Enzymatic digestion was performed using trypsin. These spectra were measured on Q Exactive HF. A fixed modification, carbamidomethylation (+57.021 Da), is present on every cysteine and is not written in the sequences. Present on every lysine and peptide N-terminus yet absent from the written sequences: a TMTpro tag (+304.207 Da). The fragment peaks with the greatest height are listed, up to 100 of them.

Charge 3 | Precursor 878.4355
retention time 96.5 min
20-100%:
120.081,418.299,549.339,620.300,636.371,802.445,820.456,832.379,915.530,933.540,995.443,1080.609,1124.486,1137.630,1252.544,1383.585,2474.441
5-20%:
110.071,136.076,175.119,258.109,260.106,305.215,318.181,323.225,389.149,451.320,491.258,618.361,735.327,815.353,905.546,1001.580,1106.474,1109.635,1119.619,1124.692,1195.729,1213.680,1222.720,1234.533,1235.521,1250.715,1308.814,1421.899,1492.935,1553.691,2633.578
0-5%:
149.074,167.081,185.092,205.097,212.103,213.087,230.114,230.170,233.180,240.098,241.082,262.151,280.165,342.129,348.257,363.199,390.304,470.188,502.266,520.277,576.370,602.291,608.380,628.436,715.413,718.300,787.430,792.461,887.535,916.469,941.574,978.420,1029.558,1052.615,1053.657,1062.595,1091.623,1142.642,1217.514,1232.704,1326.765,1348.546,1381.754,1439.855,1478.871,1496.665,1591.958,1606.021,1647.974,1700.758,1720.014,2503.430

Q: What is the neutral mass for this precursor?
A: The m/z less the proton mass (1.00728), all multiplied by 3, is 2632.285 Da.

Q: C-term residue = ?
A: It is arginine (R).

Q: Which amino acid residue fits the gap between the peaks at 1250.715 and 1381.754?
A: gap=131.039; residue=methionine (M); residue mass=131.040

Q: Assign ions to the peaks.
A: 175.119 is y1; 262.151 is y2; 363.199 is y3; 491.258 is y4; 620.300 is y5; 735.327 is y6; 832.379 is y7; 995.443 is y8; 1124.486 is y9; 1252.544 is y10; 1383.585 is y11; 1496.665 is y12; 1553.691 is y13; 1700.758 is y14; 418.299 is b1; 549.339 is b2; 636.371 is b3; 820.456 is b5; 933.540 is b6; 1080.609 is b7; 1137.630 is b8; 1250.715 is b9; 1381.754 is b10; 602.291 is y5-H2O; 718.300 is y6-NH3; 815.353 is y7-NH3; 978.420 is y8-NH3; 1106.474 is y9-H2O; 1234.533 is y10-H2O; 1235.521 is y10-NH3; 618.361 is b3-H2O; 715.413 is b4-H2O; 802.445 is b5-H2O; 915.530 is b6-H2O; 1062.595 is b7-H2O; 1119.619 is b8-H2O; 1232.704 is b9-H2O; 390.304 is a1; 608.380 is a3; 792.461 is a5; 905.546 is a6; 1052.615 is a7; 1109.635 is a8; 1222.720 is a9; 167.081 is internal SP-H2O; 185.092 is internal SP; 205.097 is internal FG; 212.103 is internal QT-H2O; 213.087 is internal PD; 230.114 is internal QT; 240.098 is internal QE-H2O; 258.109 is internal QE; 260.106 is internal MQ; 318.181 is internal LFG; 342.129 is internal PDE; 389.149 is internal MQE; 470.188 is internal PDEQ; 502.266 is internal PSLFG; 120.081 is F immonium; 136.076 is Y immonium; 305.215 is whole tag

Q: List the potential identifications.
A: IMSPSLFGLMQEYPDEQTSR 99%

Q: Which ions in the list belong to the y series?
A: y1, y2, y3, y4, y5, y6, y7, y8, y9, y10, y11, y12, y13 and y14.

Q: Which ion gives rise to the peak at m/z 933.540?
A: m/z 933.540 is due to b6, that is, the first 6 residues (IMSPSL), charge 1+.

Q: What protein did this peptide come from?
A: Ras/Rap GTPase-activating protein SynGAP (Syngap1, Q9QUH6), residues 602 to 621.

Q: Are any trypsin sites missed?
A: No.